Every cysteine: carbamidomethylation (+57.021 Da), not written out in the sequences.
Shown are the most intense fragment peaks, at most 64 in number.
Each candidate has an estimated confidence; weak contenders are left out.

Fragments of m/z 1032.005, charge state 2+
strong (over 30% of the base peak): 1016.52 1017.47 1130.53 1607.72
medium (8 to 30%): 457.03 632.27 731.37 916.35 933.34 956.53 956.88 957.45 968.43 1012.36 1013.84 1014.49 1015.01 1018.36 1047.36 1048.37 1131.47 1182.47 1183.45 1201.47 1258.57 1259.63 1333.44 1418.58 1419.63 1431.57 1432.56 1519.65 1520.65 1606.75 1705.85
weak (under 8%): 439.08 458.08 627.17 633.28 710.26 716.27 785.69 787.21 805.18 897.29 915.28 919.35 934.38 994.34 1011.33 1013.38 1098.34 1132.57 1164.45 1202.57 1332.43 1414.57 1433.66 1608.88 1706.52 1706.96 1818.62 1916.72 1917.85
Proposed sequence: GGATAVSTCGANPGMVSWLVK [99%]
Modified residues: only the fixed ones; Elemental formula: C88H143N25O28S2; Matched intensity: 70%; Precursor neutral mass: 2061.995 Da; Specificity: one end was not made by the enzyme; Order not shown by the fragments: G1-A5, G10-A11, G14-M15, S17-V20
Peak identities: 439.08 [b6-H2O+], 457.03 [b6+], 627.17 [b8-H2O+], 632.27 [y5+], 633.28 [y5+ isotope], 710.26 [y13++], 731.37 [y6+], 787.21 [b9-H2O+], 805.18 [b9+], 915.28 [b11-H2O+], 919.35 [y8+], 933.34 [b11+], 934.38 [b11+ isotope], 1016.52 [y9+], 1017.47 [y9+ isotope], 1047.36 [b12+], 1048.37 [b12+ isotope], 1130.53 [y10+], 1131.47 [y10+ isotope], 1183.45 [b14-H2O+], 1201.47 [b14+ or y11+], 1258.57 [y12+], 1259.63 [y12+ isotope], 1332.43 [b15+], 1414.57 [b16-NH3+], 1418.58 [y13+], 1419.63 [y13+ isotope], 1431.57 [b16+], 1432.56 [b16+ isotope], 1519.65 [y14+], 1520.65 [y14+ isotope], 1606.75 [y15+], 1607.72 [y15+ isotope], 1705.85 [y16+], 1916.72 [b20+], 1917.85 [b20+ isotope]

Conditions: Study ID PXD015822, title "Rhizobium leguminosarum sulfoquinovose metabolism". Species sampled: Rhizobium cf. leguminosarum. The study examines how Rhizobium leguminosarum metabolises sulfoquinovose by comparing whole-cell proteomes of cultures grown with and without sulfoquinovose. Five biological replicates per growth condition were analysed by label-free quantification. Experimental condition: material: whole cell lysate; treatment: sulfoquinovose. Protein digestion was performed with trypsin. Instrument: LTQ Orbitrap Elite (fragmentation by CID). Fragment tolerance: 0.5 m/z.